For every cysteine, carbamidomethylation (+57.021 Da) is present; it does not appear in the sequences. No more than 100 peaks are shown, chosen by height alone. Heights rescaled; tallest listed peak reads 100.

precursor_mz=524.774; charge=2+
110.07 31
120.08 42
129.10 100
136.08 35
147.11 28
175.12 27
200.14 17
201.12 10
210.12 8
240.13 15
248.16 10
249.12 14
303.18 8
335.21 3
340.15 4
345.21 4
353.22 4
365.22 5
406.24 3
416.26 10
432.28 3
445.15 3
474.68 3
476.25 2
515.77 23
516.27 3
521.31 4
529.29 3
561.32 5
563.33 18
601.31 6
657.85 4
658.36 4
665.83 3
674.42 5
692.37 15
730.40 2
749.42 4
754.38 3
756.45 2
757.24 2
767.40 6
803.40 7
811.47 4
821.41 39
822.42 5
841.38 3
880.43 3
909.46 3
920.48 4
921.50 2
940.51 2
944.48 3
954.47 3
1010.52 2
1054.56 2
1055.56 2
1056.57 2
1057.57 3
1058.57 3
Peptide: QVEEFLQR
Reliability: confident, 99%
Modified residues: none
Elemental formula: C46H73N13O15
Theoretical neutral mass: 1047.5349 Da
Protein match: Serine/threonine-protein kinase Nek1 (NEK1, Q96PY6)
Observed mass: 1047.533 Da
Peak labels:
ion	m/z
immonium F	120.08
y1	175.12
a2	200.14
b2-H2O	210.12
y2	303.18
b3-NH3	340.15
y3	416.26
p-H2O(2+)	515.77
p-H2O(2+) 13C	516.27
y4	563.33
y5	692.37
y6-H2O	803.40
y6	821.41
y6 13C	822.42
y7	920.48
y7 13C	921.50

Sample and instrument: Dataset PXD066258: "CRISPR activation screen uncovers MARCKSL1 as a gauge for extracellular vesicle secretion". The sample was taken from Homo sapiens. Cleavage enzyme: trypsin. Fragmented by HCD.